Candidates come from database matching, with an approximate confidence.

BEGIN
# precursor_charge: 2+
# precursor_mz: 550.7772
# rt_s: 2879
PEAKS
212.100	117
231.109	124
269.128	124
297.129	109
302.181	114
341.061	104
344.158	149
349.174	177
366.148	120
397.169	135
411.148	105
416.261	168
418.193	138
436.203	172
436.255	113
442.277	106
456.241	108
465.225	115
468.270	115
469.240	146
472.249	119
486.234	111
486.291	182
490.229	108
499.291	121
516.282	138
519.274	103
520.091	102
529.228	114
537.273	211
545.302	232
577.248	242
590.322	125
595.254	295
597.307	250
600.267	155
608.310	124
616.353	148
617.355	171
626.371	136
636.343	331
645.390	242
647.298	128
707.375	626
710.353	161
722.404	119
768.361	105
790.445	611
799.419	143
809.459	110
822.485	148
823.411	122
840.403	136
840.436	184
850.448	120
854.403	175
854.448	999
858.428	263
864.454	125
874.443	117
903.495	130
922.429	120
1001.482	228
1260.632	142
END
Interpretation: VM[Oxidation]FAM[Oxidation]TQIK
Assignment confidence: 98%
Calculated monoisotopic mass: 1099.5406 Da; Precursor error: -0.7 ppm; Share of listed intensity explained: 27%; Cleavages seen: 4 of 8; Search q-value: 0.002; Protein: Small ribosomal subunit protein uS13A (rps1801, P0CT66); Location: 26-34; Species: Schizosaccharomyces pombe; Measured neutral mass: 1099.540 Da; Residues whose order the peaks leave open: M5-K9
Fragment matches:
366.148	M[Oxidation]FA internal
465.225	b(4)
636.343	y(5)
707.375	y(6)
790.445	y(7)-CH4SO
854.448	y(7)
1001.482	y(8)

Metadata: Species of origin: Schizosaccharomyces pombe 927. The study identifies translational activators (Cbp7, Cbp8) and partners controlling Cytb and Cox1 synthesis in fission yeast mitochondria. cMyc-tagged Cbp7, Mrh5 and Ppr4 were immunoprecipitated from mitochondrial extracts, with an untagged wild type as control, and co-purifying proteins were identified by LC-MS/MS. Conditions of this sample: material: mitochondria; extract: anti-cMyc immunoprecipitate. The digest was prepared with trypsin. Spectra from timsTOF Pro.